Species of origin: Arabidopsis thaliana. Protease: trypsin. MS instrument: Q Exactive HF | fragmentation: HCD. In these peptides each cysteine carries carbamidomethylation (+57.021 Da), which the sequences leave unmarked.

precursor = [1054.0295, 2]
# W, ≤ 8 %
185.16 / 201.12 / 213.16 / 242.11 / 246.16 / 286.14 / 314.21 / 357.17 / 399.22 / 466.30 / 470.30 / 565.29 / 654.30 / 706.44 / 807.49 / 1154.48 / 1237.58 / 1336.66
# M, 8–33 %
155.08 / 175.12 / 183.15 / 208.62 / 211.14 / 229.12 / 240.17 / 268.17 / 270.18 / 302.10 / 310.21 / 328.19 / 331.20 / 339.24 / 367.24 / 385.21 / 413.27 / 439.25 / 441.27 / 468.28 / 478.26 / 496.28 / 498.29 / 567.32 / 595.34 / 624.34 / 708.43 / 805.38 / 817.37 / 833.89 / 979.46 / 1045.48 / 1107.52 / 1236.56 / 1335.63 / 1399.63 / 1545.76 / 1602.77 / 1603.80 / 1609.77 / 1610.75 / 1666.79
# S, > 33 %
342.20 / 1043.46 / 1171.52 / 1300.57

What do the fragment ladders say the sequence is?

The 2+ precursor at m/z 1054.0295 corresponds to a neutral mass of 2106.044 Da.

Reading from the C-terminal end, the y series starts at water plus a proton (19.018):
y1 175.12: +156.10 = R
y2 246.16: +71.04 = A
y ion 654.30: +408.14 = residues not identified by this step
y ion 817.37: +163.07 = Y
y ion 1043.46: +226.09 = perhaps E + P (order unknown)
y ion 1171.52: +128.06 = Q
y ion 1300.57: +129.05 = E
y ion 1399.63: +99.06 = V
y ion 1609.77: +210.14 = perhaps L/I + P (order unknown)
y ion 1666.79: +57.02 = G
Difference between MH+ and the last y ion: 440.26 = residues not identified by this step

b series read N-terminus first; origin at a proton (1.007):
b2 229.12: +228.11 = perhaps D + L/I, or E + V, or M + P (order unknown)
b3 342.20: +113.08 = L/I
b4 441.27: +99.07 = V
b5 498.29: +57.02 = G
b6 595.34: +97.05 = P
b7 708.43: +113.09 = L/I
b8 807.49: +99.06 = V

Reading, N- to C-terminus: [gap 228.11]LVGPLVEQ[gap 226.09]Y[gap 408.14]AR (unresolved stretches are given as masses). Each L may be isoleucine.

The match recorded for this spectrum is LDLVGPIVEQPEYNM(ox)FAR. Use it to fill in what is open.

228.11 Da is LD, whose residues add up to 228.111.
226.09 Da is PE, whose residues add up to 226.095.
408.14 Da is NM(ox)F, whose residues add up to 408.147.
Peptide mass: 2106.046 Da (calculated).

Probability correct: 99%
Peak labels: 1043.46 y8; 342.20 b3; 1300.57 y10; 1171.52 y9; 1399.63 y11; 1666.79 y14; 979.46 y8-CH4SO; 1609.77 y13; 268.17 internal GPI; 367.24 internal LVGP; 229.12 b2; 805.38 y13^2+; 1236.56 y10-CH4SO; 833.89 y14^2+; 183.15 internal PI-CO; 708.43 b7; 385.21 internal DLVG; 441.27 b4; 1545.76 y13-CH4SO; 595.34 b6; 413.27 a4; 270.18 internal LVG; 1335.63 y11-CH4SO; 439.25 internal PIVE; 175.12 y1; 155.08 internal GP; 211.14 internal PI; 310.21 internal PIV; 1107.52 y9-CH4SO; 567.32 internal PIVEQ; 328.19 internal DLV; 498.29 b5; 817.37 y6; 314.21 a3; 185.16 internal LV-CO; 201.12 a2; 807.49 b8; 1154.48 y9-NH3; 654.30 y5; 357.17 internal VEQ; 470.30 a5; 246.16 y2; 213.16 internal LV